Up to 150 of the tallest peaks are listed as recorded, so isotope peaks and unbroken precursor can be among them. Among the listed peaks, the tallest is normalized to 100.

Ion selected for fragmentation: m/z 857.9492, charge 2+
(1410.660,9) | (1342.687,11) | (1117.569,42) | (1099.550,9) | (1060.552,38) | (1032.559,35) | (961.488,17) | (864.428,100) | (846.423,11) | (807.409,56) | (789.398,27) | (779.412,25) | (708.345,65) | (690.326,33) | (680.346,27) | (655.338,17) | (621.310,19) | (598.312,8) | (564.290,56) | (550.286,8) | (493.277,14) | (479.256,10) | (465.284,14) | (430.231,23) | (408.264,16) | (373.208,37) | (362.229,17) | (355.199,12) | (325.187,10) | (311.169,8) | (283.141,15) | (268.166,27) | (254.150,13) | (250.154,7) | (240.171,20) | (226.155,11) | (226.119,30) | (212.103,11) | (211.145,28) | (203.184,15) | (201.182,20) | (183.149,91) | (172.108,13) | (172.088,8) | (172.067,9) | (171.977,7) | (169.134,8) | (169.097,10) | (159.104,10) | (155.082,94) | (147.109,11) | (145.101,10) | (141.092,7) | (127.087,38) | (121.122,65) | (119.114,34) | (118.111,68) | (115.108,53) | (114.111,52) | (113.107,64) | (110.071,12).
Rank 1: [+304.2054]-GSDGSVGPVGPAGPIGS (99%)
Modifications: an iTRAQ 8-plex tag on the N-terminus
Chemical formula: C66[13C]7H119N20[15N]O26
Monoisotopic mass: 1713.8840 Da
Precursor error: -0.1 ppm
Intensity explained: 86%
Bond coverage: 11 of 16
Residues whose order the peaks leave open: S2-D3, P11-A12, P14-S17
Peak identities:
- reporter, 113.107
- reporter, 114.111
- reporter, 115.108
- reporter, 118.111
- reporter, 119.114
- reporter, 121.122
- internal GP-CO, 127.087
- internal GP, 155.082
- internal PA, 169.097
- internal PI-CO, 183.149
- internal PI, 211.145
- internal GPA, 226.119
- internal VGP, 254.150
- internal GPI, 268.166
- internal GPAG, 283.141
- internal GPVG, 311.169
- internal VGPA, 325.187
- y4-H2O, 355.199
- b1, 362.229
- y4, 373.208
- y5, 430.231
- internal PVGPAG, 479.256
- internal PAGPIG, 493.277
- b3, 564.290
- y7, 598.312
- b4, 621.310
- y8, 655.338
- a5, 680.346
- b5-H2O, 690.326
- b5, 708.345
- a6, 779.412
- b6-H2O, 789.398
- b6, 807.409
- b7-H2O, 846.423
- b7, 864.428
- b8, 961.488
- a9, 1032.559
- b9, 1060.552
- b10-H2O, 1099.550
- b10, 1117.569
- b13, 1342.687

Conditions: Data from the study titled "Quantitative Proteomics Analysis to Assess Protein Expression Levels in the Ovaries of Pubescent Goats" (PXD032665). Sample organism: Capra hircus. Enzyme used for proteolysis: trypsin. The instrument used was Q Exactive HF.